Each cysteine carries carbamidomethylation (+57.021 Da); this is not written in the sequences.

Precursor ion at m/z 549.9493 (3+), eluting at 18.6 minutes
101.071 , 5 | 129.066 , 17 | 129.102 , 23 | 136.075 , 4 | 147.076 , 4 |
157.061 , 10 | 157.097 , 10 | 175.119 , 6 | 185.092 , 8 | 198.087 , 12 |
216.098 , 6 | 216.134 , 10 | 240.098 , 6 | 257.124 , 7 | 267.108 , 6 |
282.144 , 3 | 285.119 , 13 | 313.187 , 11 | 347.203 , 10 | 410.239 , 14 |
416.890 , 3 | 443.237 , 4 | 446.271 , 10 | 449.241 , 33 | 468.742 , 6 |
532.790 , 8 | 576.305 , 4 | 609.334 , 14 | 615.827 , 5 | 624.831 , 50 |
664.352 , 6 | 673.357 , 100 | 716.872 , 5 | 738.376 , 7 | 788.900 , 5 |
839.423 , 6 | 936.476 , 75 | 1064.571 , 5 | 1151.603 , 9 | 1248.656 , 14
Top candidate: AGSSPPSKPTEYVTAR
Posterior probability: 99%
PTMs: none; Precursor error: -0.2 ppm; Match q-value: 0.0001; Taxon: Homo sapiens; Precursor neutral mass: 1646.826 Da
Assignments: a2 at 101.071, b2 at 129.066, imm Y at 136.075, SP-CO internal at 157.097, y1 at 175.119, SP internal at 185.092, b3-H2O at 198.087, b3 at 216.098, SK internal at 216.134, SPP internal at 282.144, b4-H2O at 285.119, PSK internal at 313.187, y3 at 347.203, PPSK internal at 410.239, y4 at 446.271, y8++ at 468.742, y9++ at 532.790, y10++ at 576.305, y5 at 609.334, y11-H2O++ at 615.827, y11++ at 624.831, y12-H2O++ at 664.352, y12++ at 673.357, y13++ at 716.872, y6 at 738.376, y15++ at 788.900, y7 at 839.423, y8 at 936.476, y9 at 1064.571, y10 at 1151.603, y11 at 1248.656

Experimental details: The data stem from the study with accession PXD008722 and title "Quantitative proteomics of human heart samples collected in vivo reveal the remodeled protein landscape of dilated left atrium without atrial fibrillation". The biological source of the sample is Homo sapiens. Sample conditions: material: right atrium biopsy; clinical group: mitral valve regurgitation; fraction: 4. The protease here was trypsin. The instrument was Q Exactive, and the fragmentation method was HCD.